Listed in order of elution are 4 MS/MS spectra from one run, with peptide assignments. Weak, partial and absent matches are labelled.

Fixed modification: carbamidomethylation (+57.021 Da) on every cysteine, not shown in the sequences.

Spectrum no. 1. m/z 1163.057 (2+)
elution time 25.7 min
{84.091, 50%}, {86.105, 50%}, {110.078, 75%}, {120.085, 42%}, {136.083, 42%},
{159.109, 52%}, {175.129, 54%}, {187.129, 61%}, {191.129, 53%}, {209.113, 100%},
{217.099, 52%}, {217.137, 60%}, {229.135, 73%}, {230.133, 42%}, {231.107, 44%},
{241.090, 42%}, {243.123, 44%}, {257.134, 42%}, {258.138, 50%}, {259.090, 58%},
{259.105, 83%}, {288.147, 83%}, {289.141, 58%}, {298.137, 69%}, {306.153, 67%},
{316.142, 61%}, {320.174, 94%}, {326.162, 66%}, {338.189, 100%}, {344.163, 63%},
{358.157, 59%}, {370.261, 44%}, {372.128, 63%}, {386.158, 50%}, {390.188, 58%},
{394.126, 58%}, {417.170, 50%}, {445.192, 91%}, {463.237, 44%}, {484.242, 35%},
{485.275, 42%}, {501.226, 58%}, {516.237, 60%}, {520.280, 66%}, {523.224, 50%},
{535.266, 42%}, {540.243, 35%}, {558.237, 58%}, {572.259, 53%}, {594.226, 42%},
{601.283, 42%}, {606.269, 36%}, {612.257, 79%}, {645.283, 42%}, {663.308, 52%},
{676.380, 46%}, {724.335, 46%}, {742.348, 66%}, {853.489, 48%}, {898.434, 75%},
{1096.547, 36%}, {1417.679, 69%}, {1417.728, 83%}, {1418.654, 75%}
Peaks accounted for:
520.28,y4
676.38,y6
1417.73,y14
306.15,b3
663.31,b6
288.15,b3-H2O
516.24,b5-H2O
645.28,b6-H2O
120.09,F immonium
Rank 1: AFSVEEMIPSMGQGALGVEMLK at M+1 [about even, 60%]

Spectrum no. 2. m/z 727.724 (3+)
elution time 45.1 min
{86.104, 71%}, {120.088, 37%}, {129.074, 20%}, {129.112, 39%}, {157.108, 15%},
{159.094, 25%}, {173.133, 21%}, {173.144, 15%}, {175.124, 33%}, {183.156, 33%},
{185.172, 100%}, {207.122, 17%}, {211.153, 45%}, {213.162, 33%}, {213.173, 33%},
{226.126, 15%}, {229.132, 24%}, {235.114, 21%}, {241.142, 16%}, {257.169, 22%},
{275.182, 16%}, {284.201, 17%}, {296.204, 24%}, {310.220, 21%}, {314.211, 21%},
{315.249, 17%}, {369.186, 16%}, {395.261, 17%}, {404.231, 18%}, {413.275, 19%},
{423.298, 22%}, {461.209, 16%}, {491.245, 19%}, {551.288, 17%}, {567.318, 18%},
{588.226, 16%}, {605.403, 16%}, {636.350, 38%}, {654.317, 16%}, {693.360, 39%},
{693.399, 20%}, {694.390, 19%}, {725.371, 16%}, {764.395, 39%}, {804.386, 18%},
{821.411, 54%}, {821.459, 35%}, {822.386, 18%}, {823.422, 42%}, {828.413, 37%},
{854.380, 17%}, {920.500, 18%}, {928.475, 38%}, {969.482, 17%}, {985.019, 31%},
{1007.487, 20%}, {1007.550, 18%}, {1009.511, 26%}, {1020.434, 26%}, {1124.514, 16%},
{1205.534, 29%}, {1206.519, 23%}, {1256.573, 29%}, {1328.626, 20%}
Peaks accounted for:
175.12,y1
636.35,y6
693.36,y7
764.40,y8
821.41,y9
920.50,y10
1007.55,y11
828.41,y17++
928.48,y19++
985.02,y20++
213.16,b2
413.28,b4
157.11,y1-H2O
257.17,y2-NH3
404.23,y3-NH3
804.39,y9-NH3
1328.63,y14-H2O
395.26,b4-H2O
605.40,b6-H2O
185.17,a2
284.20,int. LVA
296.20,int. LSL-H2O
310.22,int. PLV
314.21,int. LSL
423.30,int. LPLV
129.11,R immonium
Rank 1: LVLSLPLVAMDSVGAGAGSFVR, carrying a sodium ion in place of a proton (+21.982 Da) at an undetermined site [highly likely, 90%]

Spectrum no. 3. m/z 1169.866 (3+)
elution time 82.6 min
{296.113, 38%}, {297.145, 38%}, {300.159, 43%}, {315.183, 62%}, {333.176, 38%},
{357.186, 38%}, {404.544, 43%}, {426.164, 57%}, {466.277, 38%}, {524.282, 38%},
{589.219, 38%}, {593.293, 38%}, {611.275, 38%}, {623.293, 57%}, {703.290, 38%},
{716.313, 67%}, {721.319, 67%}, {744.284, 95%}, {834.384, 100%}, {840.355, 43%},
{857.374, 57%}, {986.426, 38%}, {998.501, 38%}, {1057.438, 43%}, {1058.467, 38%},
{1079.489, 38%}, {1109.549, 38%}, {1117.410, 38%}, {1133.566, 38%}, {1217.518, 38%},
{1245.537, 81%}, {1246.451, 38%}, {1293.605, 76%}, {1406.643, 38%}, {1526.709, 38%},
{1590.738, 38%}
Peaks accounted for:
333.18,y3
297.15,y5++
721.32,y6
834.38,y7
1293.61,y11
744.28,b6
857.37,b7
1245.54,b10
703.29,y6-H2O
589.22,b5-H2O
840.36,b7-NH3
1217.52,a10
Rank 1: DNETFHLMEQLATQGAEANISMQLIQMEGEK at M+1 [about even, 40%]; DNETFHLMEQLATQGAEAN(deam)ISMQLIQMEGEK [less likely, 30%]; DNETFHLMEQLATQ(deam)GAEANISMQLIQMEGEK [less likely, 10%]; DNETFHLMEQ(deam)LATQGAEANISMQLIQMEGEK [less likely, 5%]
The extra dalton could be deamidation or an isotope peak.

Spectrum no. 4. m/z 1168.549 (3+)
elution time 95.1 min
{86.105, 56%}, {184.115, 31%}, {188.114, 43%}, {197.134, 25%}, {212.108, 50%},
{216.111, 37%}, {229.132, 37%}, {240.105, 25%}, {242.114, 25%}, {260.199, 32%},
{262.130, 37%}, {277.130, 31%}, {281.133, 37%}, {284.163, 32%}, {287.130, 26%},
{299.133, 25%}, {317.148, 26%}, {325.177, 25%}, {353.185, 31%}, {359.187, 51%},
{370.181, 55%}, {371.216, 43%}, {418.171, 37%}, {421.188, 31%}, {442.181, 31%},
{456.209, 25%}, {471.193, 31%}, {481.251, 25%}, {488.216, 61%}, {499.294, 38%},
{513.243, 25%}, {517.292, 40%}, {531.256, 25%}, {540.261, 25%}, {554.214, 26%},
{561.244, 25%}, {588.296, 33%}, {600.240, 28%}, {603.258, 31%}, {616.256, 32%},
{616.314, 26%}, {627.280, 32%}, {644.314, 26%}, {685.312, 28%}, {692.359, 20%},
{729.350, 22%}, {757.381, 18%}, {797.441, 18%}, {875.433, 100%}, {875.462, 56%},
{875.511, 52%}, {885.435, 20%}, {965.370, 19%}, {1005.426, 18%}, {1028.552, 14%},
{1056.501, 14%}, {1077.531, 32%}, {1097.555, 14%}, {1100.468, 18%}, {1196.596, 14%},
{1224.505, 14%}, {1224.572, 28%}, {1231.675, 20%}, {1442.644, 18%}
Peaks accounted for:
260.20,y2
517.29,y4
875.46,y7
1077.53,y9
1224.57,y10
1442.64,y12
317.15,b3
588.30,b6
1005.43,b10
371.22,y3-NH3
499.29,y4-H2O
299.13,b3-H2O
370.18,b4-H2O
685.31,b7-NH3
287.13,int. TAN
488.22,int. PNFE
729.35,int. PNFEQL
Rank 1: NTTASINSTDLLLTANAMLDSMFSDPNFEQLK at M+1 [about even, 45%]; NTTASINSTDLLLTAN(deam)AMLDSMFSDPNFEQLK [about even, 45%]
The extra dalton could be deamidation or an isotope peak.

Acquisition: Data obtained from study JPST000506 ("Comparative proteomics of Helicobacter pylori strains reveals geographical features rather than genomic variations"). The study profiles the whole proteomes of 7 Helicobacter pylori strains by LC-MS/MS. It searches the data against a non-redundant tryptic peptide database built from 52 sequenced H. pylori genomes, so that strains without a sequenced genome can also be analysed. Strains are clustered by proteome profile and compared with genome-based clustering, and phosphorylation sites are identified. Conditions of this sample: organism: Helicobacter pylori. The digestion used trypsin.